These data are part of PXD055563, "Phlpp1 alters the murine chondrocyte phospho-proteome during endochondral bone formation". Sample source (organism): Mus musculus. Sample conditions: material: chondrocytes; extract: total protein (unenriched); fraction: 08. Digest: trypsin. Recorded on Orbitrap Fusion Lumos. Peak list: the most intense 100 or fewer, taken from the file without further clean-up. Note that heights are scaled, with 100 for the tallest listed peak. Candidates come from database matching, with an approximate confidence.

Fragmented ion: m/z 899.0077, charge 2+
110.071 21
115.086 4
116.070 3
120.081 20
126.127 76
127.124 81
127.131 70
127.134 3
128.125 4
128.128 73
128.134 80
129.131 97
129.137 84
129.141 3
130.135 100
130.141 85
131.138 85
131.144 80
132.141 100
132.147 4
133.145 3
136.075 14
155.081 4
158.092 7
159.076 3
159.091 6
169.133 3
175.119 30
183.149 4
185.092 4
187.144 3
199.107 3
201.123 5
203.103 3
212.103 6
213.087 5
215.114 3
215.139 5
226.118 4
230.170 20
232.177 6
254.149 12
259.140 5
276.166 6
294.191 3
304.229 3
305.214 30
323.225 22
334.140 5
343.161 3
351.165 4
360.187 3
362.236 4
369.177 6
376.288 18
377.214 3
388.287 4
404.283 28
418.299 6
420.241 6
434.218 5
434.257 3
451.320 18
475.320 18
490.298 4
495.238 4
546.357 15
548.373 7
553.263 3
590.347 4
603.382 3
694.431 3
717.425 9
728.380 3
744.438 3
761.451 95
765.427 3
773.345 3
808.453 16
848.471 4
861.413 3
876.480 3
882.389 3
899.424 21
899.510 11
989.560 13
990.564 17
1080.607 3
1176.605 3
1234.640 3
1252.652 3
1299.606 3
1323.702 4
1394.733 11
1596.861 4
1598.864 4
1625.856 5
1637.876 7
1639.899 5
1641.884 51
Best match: [TMTpro]-VAAFDLDGTLITTR
Confidence: near certain
Mods: a TMTpro tag on the N-terminus
Elemental formula: C74[13C]7H134N18[15N]2O25
Intensity explained: 76%
Bond coverage: 11 of 13
Protein: Bifunctional polynucleotide phosphatase/kinase (Pnkp, Q9JLV6)
Residues: 166-179
Annotated peaks: 120.081 is imm F, 126.127 is tag reporter, 127.124 is tag reporter, 127.131 is tag reporter, 127.134 is tag reporter, 128.125 is tag reporter, 128.128 is tag reporter, 128.134 is tag reporter, 129.131 is tag reporter, 129.137 is tag reporter, 129.141 is tag reporter, 130.135 is tag reporter, 130.141 is tag reporter, 131.138 is tag reporter, 131.144 is tag reporter, 132.141 is tag reporter, 132.147 is tag reporter, 133.145 is tag reporter, 158.092 is y1-NH3, 175.119 is y1, 259.140 is y2-NH3, 276.166 is y2, 305.214 is intact tag, 334.140 is AFD internal, 360.187 is y3-NH3, 376.288 is a1, 377.214 is y3, 404.283 is b1, 475.320 is b2, 490.298 is y4, 546.357 is b3, 603.382 is y5, 761.451 is y7, 808.453 is b5, 876.480 is y8, 989.560 is y9, 1234.640 is y11-NH3